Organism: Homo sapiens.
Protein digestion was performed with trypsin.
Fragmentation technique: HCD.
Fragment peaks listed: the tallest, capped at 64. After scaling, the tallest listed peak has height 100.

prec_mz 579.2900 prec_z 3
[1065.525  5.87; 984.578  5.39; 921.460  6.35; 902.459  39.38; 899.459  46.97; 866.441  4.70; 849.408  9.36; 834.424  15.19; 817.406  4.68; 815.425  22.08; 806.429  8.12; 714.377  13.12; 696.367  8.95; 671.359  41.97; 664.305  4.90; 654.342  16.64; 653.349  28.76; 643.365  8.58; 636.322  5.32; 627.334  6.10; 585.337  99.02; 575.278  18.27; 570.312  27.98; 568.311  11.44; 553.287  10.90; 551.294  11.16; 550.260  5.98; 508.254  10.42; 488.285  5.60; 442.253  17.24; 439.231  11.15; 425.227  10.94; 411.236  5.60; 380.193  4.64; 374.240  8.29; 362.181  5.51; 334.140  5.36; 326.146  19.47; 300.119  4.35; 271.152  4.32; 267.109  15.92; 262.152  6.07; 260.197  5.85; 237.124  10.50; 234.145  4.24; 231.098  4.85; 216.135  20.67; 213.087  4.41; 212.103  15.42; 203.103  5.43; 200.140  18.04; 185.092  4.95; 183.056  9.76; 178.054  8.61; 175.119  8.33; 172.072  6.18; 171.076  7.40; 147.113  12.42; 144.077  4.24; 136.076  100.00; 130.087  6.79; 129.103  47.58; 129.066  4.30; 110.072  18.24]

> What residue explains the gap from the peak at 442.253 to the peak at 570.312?
Gap 128.059: glutamine (Q), residue mass 128.059.

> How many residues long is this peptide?
It has 14 residues.

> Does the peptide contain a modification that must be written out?
Yes, the peptide has carbamylation on the N-terminus.

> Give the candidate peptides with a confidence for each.
(+43.01)-RNKQTYSTEPNNLK
Conf.: 0.90
Alternative assignments: none close

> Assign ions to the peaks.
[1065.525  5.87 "y9+"; 984.578  5.39 "?"; 921.460  6.35 "b7+"; 902.459  39.38 "y8+"; 899.459  46.97 "?"; 866.441  4.70 "?"; 849.408  9.36 "?"; 834.424  15.19 "b6+"; 817.406  4.68 "?"; 815.425  22.08 "y7+"; 806.429  8.12 "a6+"; 714.377  13.12 "y6+"; 696.367  8.95 "y6-H2O+"; 671.359  41.97 "b5+"; 664.305  4.90 "?"; 654.342  16.64 "?"; 653.349  28.76 "b5-H2O+"; 643.365  8.58 "a5+"; 636.322  5.32 "?"; 627.334  6.10 "?"; 585.337  99.02 "y5+"; 575.278  18.27 "y10-NH3++"; 570.312  27.98 "b4+"; 568.311  11.44 "y5-NH3+"; 553.287  10.90 "b4-NH3+"; 551.294  11.16 "?"; 550.260  5.98 "?"; 508.254  10.42 "?"; 488.285  5.60 "y4+"; 442.253  17.24 "b3+"; 439.231  11.15 "int(PNNL)"; 425.227  10.94 "b3-NH3+"; 411.236  5.60 "?"; 380.193  4.64 "?"; 374.240  8.29 "y3+"; 362.181  5.51 "?"; 334.140  5.36 "?"; 326.146  19.47 "int(PNN)"; 300.119  4.35 "?"; 271.152  4.32 "?"; 267.109  15.92 "?"; 262.152  6.07 "?"; 260.197  5.85 "y2+"; 237.124  10.50 "?"; 234.145  4.24 "?"; 231.098  4.85 "int(TE)"; 216.135  20.67 "?"; 213.087  4.41 "int(TE-H2O)"; 212.103  15.42 "int(PN)"; 203.103  5.43 "int(TE-CO)"; 200.140  18.04 "?"; 185.092  4.95 "?"; 183.056  9.76 "?"; 178.054  8.61 "?"; 175.119  8.33 "?"; 172.072  6.18 "?"; 171.076  7.40 "?"; 147.113  12.42 "y1+"; 144.077  4.24 "?"; 136.076  100.00 "imm. Y"; 130.087  6.79 "y1-NH3+"; 129.103  47.58 "y1-H2O+"; 129.066  4.30 "?"; 110.072  18.24 "?"]

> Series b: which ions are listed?
b3, b4, b5, b6 and b7.

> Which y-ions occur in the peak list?
y1, y2, y3, y4, y5, y6, y7, y8 and y9.